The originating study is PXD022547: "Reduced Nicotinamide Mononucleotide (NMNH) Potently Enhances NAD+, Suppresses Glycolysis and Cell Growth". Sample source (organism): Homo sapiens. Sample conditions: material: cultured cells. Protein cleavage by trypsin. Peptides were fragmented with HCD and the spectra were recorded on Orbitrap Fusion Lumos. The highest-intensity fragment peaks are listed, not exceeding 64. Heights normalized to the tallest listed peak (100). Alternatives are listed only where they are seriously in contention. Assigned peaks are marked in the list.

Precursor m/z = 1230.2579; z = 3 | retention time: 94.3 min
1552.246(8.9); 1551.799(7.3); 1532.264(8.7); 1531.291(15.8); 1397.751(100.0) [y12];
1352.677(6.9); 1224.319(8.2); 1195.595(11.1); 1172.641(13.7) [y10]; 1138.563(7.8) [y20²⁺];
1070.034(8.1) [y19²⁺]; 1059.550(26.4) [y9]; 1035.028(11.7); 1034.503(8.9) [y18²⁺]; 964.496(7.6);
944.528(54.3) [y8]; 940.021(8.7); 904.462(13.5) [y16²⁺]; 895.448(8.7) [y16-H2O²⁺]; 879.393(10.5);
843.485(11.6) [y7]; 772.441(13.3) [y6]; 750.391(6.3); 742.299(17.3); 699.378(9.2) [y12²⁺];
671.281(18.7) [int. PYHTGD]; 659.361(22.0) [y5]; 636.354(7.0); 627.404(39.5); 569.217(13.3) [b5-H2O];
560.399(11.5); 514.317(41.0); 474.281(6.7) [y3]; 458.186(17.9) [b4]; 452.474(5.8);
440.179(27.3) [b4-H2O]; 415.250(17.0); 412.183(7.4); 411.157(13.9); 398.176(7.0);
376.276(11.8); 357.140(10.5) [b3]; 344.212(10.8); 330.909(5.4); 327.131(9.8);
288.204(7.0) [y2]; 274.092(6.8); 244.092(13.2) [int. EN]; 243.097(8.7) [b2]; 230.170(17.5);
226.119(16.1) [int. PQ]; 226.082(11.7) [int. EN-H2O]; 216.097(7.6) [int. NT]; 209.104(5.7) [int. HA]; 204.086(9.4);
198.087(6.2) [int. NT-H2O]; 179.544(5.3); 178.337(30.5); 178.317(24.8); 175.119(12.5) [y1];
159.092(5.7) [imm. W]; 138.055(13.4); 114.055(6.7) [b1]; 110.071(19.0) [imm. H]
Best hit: [+42.0106]-AENTEGDLNSNLLHAPYHTGDPQLDTAIGQWLR, 99%
Chemical formula: C160H242N46O55 | Calculated mass: 3687.7554 Da | Matched intensity: 55% | Bonds covered: 18 of 32 | Organism: Homo sapiens | Precursor neutral mass: 3687.752 Da | Residues the ladder does not order: E5-L13, P16-Y17, H18-D21, P22-Q23, G29-Q30